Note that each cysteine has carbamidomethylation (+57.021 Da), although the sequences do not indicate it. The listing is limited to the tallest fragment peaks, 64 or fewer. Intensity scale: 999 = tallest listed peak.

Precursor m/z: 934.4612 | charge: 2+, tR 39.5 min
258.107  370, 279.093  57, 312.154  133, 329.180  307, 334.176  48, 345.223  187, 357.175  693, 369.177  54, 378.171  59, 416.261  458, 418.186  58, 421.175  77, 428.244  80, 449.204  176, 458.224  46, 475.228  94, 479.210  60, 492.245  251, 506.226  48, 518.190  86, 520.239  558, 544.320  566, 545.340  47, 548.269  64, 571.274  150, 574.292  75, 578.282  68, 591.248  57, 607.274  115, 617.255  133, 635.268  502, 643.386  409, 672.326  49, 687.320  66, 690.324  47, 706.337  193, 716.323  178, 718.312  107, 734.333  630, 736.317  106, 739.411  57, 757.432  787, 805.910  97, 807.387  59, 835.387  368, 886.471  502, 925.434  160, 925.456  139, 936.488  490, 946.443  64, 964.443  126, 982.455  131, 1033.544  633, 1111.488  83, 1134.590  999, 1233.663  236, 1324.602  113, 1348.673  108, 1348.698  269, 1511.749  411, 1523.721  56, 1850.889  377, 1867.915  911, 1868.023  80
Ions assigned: y3 = 345.22 | y4 = 416.26 | y5 = 544.32 | y6 = 643.39 | y7 = 757.43 | y8 = 886.47 | y9 = 1033.54 | y10 = 1134.59 | y11 = 1233.66 | y12 = 1348.67 | y13 = 1511.75 | y14^2 = 805.91 | b3 = 258.11 | b4 = 357.18 | b5 = 520.24 | b6 = 635.27 | b7 = 734.33 | b8 = 835.39 | b9 = 982.46 | b10 = 1111.49 | b12 = 1324.60 | b14 = 1523.72 | b6-H2O = 617.26 | b7-H2O = 716.32 | b9-H2O = 964.44 | a4 = 329.18 | a5 = 492.25 | a6 = 607.27 | a7 = 706.34 | a8 = 807.39 | precursor-H2O^2 = 925.46 | precursor = 1867.92 | int. AVY = 334.18 | int. AVYD = 449.20 | int. YDVT = 479.21
Possible peptides:
1. GEAVYDVTFENVQAGLR: 99%
Elemental formula: C82H126N22O28
Explained intensity: 79%
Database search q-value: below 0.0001
Protein match: Glutamine-dependent NAD(+) synthetase (nadE, A0A0H3CE54)
Location: 449-465
Precursor neutral mass: 1866.908 Da

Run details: This sample is of Caulobacter vibrioides NA1000 origin. The sample: strain: NA1000; material: whole cells. The peptides come from proteins digested with trypsin. The mass spectrometer was timsTOF Pro.